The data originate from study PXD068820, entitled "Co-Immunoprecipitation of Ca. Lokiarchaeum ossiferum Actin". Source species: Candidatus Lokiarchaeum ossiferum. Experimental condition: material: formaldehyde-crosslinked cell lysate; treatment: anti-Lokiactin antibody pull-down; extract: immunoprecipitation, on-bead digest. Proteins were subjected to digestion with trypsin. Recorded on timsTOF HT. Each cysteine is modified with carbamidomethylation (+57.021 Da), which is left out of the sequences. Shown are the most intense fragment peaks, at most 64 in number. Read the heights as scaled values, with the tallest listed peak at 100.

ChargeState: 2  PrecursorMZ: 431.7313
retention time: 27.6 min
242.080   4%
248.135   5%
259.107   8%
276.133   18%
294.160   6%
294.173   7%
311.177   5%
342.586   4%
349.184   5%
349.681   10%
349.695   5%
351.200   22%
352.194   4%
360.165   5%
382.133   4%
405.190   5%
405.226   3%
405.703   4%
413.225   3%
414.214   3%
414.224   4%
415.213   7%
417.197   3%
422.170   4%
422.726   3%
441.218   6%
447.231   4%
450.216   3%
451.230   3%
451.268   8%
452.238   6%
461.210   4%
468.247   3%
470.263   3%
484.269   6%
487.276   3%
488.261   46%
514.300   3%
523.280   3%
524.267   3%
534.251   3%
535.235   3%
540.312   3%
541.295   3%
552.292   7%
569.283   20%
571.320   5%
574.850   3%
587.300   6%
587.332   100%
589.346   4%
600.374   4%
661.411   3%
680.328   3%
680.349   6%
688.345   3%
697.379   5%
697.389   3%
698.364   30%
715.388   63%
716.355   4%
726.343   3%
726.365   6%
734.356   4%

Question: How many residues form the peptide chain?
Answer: A total of 7 residues.

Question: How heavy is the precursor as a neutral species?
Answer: 861.448 Da. Working: subtract the proton mass 1.00728 from the m/z, then multiply by 2.

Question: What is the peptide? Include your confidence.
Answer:
  FQVHGFK	very high, 99%

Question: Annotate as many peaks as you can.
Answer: 351.200 (y3); 488.261 (y4); 587.332 (y5); 294.173 (y5++); 715.388 (y6); 276.133 (b2); 569.283 (b5); 716.355 (b6); 698.364 (y6-NH3); 349.681 (y6-NH3++); 259.107 (b2-NH3); 248.135 (a2); 422.726 (parent-H2O++)

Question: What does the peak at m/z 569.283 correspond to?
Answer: The signal at m/z 569.283 is annotated b5: the first 5 residues (FQVHG), charge 1+.

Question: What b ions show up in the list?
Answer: b2, b5 and b6.